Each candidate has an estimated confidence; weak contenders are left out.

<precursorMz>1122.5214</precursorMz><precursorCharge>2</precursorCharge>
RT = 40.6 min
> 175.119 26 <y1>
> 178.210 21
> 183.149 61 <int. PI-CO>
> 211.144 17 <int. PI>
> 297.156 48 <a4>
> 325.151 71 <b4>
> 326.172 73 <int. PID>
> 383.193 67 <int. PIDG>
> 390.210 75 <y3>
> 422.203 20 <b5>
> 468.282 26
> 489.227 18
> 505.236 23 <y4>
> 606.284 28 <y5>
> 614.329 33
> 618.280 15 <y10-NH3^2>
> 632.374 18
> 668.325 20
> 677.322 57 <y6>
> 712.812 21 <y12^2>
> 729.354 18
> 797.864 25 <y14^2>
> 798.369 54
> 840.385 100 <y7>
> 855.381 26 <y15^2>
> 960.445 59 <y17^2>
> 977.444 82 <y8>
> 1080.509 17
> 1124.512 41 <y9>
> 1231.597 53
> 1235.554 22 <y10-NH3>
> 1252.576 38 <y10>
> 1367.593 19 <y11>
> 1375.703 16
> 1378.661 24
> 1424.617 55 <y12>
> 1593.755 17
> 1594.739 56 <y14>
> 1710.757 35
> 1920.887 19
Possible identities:
1) AN[-17.0265]GVPIDGLGDQFHYATDTNR (0.70)
2) another sequence or form (0.30)
Measured neutral mass: 2243.028 Da

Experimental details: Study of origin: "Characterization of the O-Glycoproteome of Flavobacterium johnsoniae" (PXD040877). The sample was taken from Flavobacterium johnsoniae UW101. The sample: strain: UW101; extract: SDS-PAGE gel bands, trypsin digest. The proteins were cleaved with trypsin. These spectra were measured on Orbitrap Fusion Lumos.